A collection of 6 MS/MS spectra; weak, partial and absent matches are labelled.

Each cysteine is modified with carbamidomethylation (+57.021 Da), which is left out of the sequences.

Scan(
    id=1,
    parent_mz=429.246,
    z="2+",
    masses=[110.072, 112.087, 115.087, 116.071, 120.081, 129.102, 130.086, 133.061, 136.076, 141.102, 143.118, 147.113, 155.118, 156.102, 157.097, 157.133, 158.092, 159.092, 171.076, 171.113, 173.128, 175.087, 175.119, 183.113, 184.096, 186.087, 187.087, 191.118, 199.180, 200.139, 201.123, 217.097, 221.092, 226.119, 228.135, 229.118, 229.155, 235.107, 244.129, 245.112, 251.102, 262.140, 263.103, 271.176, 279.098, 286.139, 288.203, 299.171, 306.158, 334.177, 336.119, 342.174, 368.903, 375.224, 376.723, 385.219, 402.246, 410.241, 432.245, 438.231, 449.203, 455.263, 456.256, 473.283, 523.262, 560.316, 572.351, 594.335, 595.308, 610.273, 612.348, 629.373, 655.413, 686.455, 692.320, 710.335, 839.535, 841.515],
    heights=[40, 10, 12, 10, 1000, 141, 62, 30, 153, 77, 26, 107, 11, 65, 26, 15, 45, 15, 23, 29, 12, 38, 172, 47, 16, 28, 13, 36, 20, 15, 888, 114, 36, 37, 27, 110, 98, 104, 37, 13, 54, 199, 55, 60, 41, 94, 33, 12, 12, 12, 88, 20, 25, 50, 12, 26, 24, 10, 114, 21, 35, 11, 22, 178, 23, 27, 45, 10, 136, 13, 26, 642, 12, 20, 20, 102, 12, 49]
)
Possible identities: {"DIGVANIR": "99%"}
Peak labels: 175.119 [y1 +R], 288.203 [y2 +I], 402.246 [y3 +N], 473.283 [y4 +A], 572.351 [y5 +V], 629.373 [y6 +G], 229.118 [b2 +DI], 286.139 [b3 +G], 158.092 [y1-NH3], 271.176 [y2-NH3], 385.219 [y3-NH3], 456.256 [y4-NH3], 612.348 [y6-NH3], 438.231 [b5-H2O], 201.123 [a2], 228.135 [internal GVA], 299.171 [internal ANI], 342.174 [internal GVAN], 112.087 [immonium R-NH3]

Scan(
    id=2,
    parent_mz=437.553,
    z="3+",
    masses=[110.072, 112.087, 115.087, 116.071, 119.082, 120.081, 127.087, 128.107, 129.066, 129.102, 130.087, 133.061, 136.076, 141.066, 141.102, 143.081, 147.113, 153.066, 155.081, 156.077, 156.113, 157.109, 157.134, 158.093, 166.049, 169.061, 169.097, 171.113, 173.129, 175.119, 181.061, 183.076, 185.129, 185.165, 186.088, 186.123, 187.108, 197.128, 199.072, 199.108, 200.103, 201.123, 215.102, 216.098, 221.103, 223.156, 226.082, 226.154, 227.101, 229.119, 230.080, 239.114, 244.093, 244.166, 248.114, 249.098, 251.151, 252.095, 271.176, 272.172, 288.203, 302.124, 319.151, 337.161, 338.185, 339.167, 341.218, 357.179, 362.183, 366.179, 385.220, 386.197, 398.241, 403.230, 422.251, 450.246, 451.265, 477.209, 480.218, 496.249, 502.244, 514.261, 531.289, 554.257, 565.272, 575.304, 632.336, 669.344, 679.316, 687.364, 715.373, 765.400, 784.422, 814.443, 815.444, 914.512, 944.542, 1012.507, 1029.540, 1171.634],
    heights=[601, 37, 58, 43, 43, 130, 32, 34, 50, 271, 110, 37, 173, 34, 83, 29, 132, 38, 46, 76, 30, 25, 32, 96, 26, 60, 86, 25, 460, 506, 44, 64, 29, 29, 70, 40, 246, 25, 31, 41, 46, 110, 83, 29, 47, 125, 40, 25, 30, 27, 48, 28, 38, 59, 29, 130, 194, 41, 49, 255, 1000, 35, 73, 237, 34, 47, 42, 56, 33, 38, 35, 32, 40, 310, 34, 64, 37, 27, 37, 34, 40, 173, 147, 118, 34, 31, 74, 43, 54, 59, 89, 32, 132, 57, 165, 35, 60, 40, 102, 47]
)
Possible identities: {"AQHLN[+0.9840]NTQDLR": "90%", "AQHLNN[+0.9840]TQDLR": "10%"}
Too few site-determining ions to place the modification firmly.
Peak labels, taking the likeliest candidate: 175.119 [y1 +R], 288.203 [y2 +L], 403.230 [y3 +D], 531.289 [y4 +Q], 632.336 [y5 +T], 200.103 [b2 +AQ], 337.161 [b3 +H], 450.246 [b4 +L], 565.272 [b5 +N[+0.9840]], 679.316 [b6 +N], 157.109 [y1-H2O], 158.093 [y1-NH3], 271.176 [y2-NH3], 385.220 [y3-H2O], 514.261 [y4-NH3], 183.076 [b2-NH3], 319.151 [b3-H2O], 422.251 [a4], 357.179 [internal QDL], 366.179 [internal HLN[+0.9840]], 480.218 [internal HLN[+0.9840]N], 110.072 [immonium H], 112.087 [immonium R-NH3]

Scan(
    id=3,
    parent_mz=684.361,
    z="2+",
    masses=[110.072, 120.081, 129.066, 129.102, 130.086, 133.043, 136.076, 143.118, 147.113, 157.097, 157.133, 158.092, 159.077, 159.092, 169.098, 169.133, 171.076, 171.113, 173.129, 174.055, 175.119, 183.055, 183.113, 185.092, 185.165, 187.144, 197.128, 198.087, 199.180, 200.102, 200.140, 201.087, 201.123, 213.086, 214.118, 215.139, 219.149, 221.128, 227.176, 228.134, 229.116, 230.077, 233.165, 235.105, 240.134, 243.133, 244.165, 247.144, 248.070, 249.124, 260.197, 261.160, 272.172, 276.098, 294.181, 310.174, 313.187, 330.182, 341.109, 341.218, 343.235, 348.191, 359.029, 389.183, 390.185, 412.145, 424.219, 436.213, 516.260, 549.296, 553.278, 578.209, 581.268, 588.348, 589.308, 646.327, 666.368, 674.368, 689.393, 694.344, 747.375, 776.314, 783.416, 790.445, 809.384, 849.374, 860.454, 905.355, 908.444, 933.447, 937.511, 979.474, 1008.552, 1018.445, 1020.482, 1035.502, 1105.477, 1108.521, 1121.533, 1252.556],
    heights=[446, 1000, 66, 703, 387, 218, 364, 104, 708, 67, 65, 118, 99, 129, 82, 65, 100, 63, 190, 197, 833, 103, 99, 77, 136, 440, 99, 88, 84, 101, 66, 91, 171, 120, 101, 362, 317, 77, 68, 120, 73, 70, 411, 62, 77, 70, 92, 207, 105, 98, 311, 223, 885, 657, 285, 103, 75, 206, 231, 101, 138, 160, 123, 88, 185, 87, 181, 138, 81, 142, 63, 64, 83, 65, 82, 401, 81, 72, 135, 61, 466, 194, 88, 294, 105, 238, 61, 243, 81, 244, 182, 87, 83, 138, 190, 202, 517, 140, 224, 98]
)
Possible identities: {"ASGIDHIDVAEIK": "80%", "other": "20%"}
Peak labels: 147.113 [y1 +K], 260.197 [y2 +I], 674.368 [y6], 159.077 [b2 +AS], 581.268 [b6], 694.344 [b7 +I], 809.384 [b8 +D], 908.444 [b9 +V], 979.474 [b10 +A], 1108.521 [b11 +E], 129.102 [y1-H2O], 130.086 [y1-NH3], 198.087 [b3-H2O], 110.072 [immonium H]

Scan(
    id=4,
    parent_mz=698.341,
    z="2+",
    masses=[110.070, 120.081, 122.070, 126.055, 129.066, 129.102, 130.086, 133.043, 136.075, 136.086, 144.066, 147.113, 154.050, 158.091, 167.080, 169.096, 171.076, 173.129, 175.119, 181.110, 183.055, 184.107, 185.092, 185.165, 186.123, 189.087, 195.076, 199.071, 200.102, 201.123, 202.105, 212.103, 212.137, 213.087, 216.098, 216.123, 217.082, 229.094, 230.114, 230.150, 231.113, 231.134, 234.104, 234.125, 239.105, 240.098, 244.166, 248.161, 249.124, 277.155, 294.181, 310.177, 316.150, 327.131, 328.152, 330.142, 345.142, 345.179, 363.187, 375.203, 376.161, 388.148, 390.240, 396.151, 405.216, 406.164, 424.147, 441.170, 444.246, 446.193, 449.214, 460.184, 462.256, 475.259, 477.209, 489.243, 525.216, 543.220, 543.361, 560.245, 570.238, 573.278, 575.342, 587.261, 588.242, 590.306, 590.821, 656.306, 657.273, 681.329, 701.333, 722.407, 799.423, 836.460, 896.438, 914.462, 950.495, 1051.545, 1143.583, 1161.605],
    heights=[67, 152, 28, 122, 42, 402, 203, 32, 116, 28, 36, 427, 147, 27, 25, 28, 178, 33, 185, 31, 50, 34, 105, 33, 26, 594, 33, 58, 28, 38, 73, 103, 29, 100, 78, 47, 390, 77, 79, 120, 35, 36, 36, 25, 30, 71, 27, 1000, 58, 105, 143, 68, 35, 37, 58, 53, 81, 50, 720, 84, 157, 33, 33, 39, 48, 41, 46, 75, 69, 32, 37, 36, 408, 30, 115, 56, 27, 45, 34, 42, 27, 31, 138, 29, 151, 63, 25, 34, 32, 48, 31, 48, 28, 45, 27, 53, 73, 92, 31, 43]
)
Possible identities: {"SEQTNNFIVN[+0.9840]TK": "99%"}
Peak labels: 147.113 [y1 +K], 248.161 [y2 +T], 363.187 [y3 +N[+0.9840]], 462.256 [y4 +V], 575.342 [y5 +I], 722.407 [y6 +F], 836.460 [y7 +N], 950.495 [y8 +N], 1051.545 [y9 +T], 590.306 [y10++ +Q], 217.082 [b2 +SE], 345.142 [b3 +Q], 446.193 [b4 +T], 129.102 [y1-H2O], 130.086 [y1-NH3], 230.150 [y2-H2O], 231.134 [y2-NH3], 345.179 [y3-H2O], 444.246 [y4-H2O], 199.071 [b2-H2O], 327.131 [b3-H2O], 189.087 [a2], 212.103 [internal QT-H2O], 216.098 [internal TN], 229.094 [internal NN], 230.114 [internal QT], 316.150 [internal VN[+0.9840]T], 330.142 [internal TNN], 375.203 [internal NFI], 376.161 [internal NNF], 475.259 [internal FIVN[+0.9840]], 477.209 [internal TNNF], 489.243 [internal NNFI], 120.081 [immonium F]

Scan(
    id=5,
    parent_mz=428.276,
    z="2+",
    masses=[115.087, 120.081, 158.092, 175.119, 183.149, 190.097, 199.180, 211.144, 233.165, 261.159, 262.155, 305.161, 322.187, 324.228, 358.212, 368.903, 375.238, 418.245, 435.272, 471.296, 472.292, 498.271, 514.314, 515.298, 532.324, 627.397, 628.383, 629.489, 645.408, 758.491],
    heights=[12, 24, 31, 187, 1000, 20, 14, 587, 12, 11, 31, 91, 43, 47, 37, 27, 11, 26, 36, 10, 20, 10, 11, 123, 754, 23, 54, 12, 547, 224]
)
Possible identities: {"PILPLFR": "99%"}
Peak labels: 175.119 [y1 +R], 322.187 [y2 +F], 435.272 [y3 +L], 532.324 [y4 +P], 645.408 [y5 +L], 758.491 [y6 +I], 211.144 [b2 +PI], 324.228 [b3 +L], 158.092 [y1-NH3], 305.161 [y2-NH3], 418.245 [y3-NH3], 514.314 [y4-H2O], 515.298 [y4-NH3], 628.383 [y5-NH3], 183.149 [a2], 233.165 [internal LF-CO], 261.159 [internal LF], 358.212 [internal PLF], 471.296 [internal LPLF], 120.081 [immonium F]

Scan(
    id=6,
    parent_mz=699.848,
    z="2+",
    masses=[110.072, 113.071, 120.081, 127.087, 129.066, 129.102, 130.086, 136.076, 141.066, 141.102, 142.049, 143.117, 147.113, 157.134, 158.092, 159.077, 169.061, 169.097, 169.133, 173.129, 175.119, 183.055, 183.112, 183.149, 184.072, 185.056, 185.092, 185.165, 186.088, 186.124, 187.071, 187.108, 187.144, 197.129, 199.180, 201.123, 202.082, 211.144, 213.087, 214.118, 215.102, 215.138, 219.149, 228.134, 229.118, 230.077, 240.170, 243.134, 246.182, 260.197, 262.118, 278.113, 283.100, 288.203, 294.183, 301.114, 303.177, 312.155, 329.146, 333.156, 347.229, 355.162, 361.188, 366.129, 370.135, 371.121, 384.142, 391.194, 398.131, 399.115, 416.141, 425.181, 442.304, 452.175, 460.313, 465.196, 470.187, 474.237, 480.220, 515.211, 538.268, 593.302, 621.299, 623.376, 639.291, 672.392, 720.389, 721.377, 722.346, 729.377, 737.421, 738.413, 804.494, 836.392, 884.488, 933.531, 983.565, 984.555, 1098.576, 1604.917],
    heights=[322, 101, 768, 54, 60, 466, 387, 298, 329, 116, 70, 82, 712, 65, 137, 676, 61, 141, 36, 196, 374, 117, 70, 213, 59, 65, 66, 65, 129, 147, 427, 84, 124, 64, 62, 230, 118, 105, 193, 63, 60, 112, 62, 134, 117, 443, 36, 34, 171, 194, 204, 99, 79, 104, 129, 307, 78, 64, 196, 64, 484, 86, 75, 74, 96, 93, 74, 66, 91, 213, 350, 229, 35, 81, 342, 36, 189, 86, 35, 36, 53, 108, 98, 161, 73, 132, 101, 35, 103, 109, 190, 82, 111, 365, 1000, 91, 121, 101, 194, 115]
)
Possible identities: {"N[+0.9840]ANDVFNYLTVK": "80%", "NAN[+0.9840]DVFNYLTVK": "15%"}
Too few site-determining ions to place the modification firmly.
Peak labels, taking the likeliest candidate: 147.113 [y1 +K], 246.182 [y2 +V], 347.229 [y3 +T], 460.313 [y4 +L], 623.376 [y5 +Y], 737.421 [y6 +N], 884.488 [y7 +F], 983.565 [y8 +V], 1098.576 [y9 +D], 187.071 [b2 +N[+0.9840]A], 301.114 [b3 +N], 416.141 [b4 +D], 515.211 [b5 +V], 129.102 [y1-H2O], 130.086 [y1-NH3], 442.304 [y4-H2O], 720.389 [y6-NH3], 169.061 [b2-H2O], 398.131 [b4-H2O], 399.115 [b4-NH3], 159.077 [a2], 158.092 [internal AN-CO], 173.129 [internal TV-CO], 183.112 [internal TV-H2O], 186.088 [internal AN], 187.108 [internal DV-CO], 187.144 [internal LT-CO], 197.129 [internal LT-H2O], 201.123 [internal TV], 202.082 [internal ND-CO], 215.102 [internal DV], 215.138 [internal LT], 230.077 [internal ND], 262.118 [internal FN], 278.113 [internal NY], 329.146 [internal NDV], 361.188 [internal VFN], 425.181 [internal FNY], 538.268 [internal FNYL], 120.081 [immonium F], 136.076 [immonium Y]

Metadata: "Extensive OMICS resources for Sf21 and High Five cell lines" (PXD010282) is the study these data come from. Species in the dataset: Spodoptera frugiperda and Trichoplusia ni. Proteolytic enzyme: trypsin. Note that fragments of known charge are reported as if singly charged.